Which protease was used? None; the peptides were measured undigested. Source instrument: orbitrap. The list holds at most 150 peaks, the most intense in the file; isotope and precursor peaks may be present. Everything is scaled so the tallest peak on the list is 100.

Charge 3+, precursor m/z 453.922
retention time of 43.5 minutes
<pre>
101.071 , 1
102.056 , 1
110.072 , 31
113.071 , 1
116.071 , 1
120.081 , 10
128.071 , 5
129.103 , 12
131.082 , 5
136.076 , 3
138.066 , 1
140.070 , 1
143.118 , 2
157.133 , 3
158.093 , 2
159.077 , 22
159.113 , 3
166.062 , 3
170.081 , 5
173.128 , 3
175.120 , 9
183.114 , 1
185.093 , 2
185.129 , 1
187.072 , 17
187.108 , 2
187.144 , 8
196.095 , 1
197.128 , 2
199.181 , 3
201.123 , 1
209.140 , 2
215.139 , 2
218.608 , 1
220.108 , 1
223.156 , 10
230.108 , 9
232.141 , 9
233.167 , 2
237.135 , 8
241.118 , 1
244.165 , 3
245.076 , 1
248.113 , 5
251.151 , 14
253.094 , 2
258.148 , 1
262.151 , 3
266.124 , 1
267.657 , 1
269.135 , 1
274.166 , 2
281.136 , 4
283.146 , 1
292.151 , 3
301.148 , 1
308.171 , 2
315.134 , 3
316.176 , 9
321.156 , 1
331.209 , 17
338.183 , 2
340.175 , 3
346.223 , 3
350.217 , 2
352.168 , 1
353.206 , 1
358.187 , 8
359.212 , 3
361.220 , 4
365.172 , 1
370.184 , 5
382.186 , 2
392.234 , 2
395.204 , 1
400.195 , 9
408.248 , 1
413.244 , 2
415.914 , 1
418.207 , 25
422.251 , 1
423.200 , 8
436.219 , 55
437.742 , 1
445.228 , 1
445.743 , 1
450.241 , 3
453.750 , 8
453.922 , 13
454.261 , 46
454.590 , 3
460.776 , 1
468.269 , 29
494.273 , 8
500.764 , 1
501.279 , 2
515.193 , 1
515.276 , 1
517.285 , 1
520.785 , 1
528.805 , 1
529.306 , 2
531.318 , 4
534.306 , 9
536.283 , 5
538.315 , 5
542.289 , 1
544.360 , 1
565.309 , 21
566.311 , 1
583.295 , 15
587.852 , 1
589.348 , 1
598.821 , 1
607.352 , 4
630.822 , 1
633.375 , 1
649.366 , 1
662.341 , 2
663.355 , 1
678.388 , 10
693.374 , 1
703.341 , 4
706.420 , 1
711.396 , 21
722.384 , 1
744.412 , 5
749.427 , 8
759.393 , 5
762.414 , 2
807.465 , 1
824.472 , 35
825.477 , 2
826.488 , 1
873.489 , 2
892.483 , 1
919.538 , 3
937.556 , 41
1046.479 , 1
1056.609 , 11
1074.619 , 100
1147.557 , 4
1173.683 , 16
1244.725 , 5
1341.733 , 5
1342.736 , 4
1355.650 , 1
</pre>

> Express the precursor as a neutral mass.
In daltons, 1358.744, from (m/z − 1.00728) × 3.

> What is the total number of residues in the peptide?
It has 12 residues.

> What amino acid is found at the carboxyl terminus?
Arginine, R.

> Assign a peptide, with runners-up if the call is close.
- DAVHLLKDHVGR - 99%

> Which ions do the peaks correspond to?
1074.619 -> y9, 937.556 -> y8, 824.472 -> y7, 110.072 -> immonium H, 468.269 -> y4, 159.077 -> a2, 711.396 -> y6, 331.209 -> y3, 187.072 -> b2, 1173.683 -> y10, 583.295 -> y5, 251.151 -> internal HL, 453.922 -> p+++, 1056.609 -> y9-H2O, 223.156 -> internal HL-CO, 175.120 -> y1, 232.141 -> y2, 494.273 -> internal LKDH, 423.200 -> b4, 237.135 -> internal VH, 536.283 -> b5, 1244.725 -> y11, 292.151 -> y5++, 350.217 -> internal VHL, 308.171 -> internal AVH, 209.140 -> internal VH-CO, 158.093 -> y1-NH3, 825.477 -> y7 isotope, 253.094 -> internal DH, 528.805 -> y9-H2O++, 395.204 -> a4, 515.276 -> b9++, 892.483 -> b8, 693.374 -> y6-H2O, 649.366 -> b6, 283.146 -> y5-H2O++, 258.148 -> a3, 826.488 -> y7 2nd isotope, 437.742 -> b8-H2O++

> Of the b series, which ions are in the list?
b2, b4, b5, b6, b8 and b9.

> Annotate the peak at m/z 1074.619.
At m/z 1074.619: y9, corresponding to the last 9 residues (HLLKDHVGR), charge 1+.

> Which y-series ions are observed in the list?
y1, y2, y3, y4, y5, y6, y7, y8, y9, y10 and y11.

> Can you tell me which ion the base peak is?
It is y9 at m/z 1074.619: the last 9 residues (HLLKDHVGR), charge 1+.